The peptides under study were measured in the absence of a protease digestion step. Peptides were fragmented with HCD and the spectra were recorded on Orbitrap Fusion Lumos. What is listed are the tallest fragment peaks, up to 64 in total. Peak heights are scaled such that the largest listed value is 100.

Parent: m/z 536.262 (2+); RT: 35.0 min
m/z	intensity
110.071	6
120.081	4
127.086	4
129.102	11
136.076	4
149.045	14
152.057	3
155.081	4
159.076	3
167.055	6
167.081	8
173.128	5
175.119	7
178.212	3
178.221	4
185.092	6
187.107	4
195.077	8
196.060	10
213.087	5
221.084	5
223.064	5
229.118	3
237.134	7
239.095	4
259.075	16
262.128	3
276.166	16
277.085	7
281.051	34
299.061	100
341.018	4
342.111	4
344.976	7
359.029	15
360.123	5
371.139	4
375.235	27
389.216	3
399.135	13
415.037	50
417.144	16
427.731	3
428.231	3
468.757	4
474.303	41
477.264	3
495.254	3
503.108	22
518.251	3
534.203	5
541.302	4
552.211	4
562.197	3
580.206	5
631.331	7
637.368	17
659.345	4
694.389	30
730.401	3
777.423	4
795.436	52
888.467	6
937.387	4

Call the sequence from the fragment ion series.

The precursor, m/z 536.262 with charge state 2+, has neutral mass 1070.509 Da.

Reading the y ions from the C-terminus, with water plus a proton (19.018) as the start:
y1 175.119: +156.101 = R
y2 276.166: +101.047 = T
y3 375.235: +99.069 = V
y4 474.303: +99.068 = V
y5 637.368: +163.065 = Y
y6 694.389: +57.021 = G
y7 795.436: +101.047 = T
Difference between MH+ and the last y ion: 276.08 = possibly E + M(+15.99)

Result: <gap 276.08>TGYVVTR, incomplete where a mass is shown.

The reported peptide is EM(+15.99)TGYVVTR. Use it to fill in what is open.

276.08: EM(+15.99), 276.078 by calculation
The whole peptide comes to 1070.507 Da, against 1070.509 measured.

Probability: 99%
Ion assignments: 136.076 = imm(Y), 175.119 = y1, 213.087 = b2-CH4SO, 259.075 = b2-H2O, 276.166 = y2, 277.085 = b2, 360.123 = b3-H2O, 375.235 = y3, 389.216 = y7-H2O 2+, 417.144 = b4-H2O, 474.303 = y4, 580.206 = b5-H2O, 637.368 = y5, 694.389 = y6, 777.423 = y7-H2O, 795.436 = y7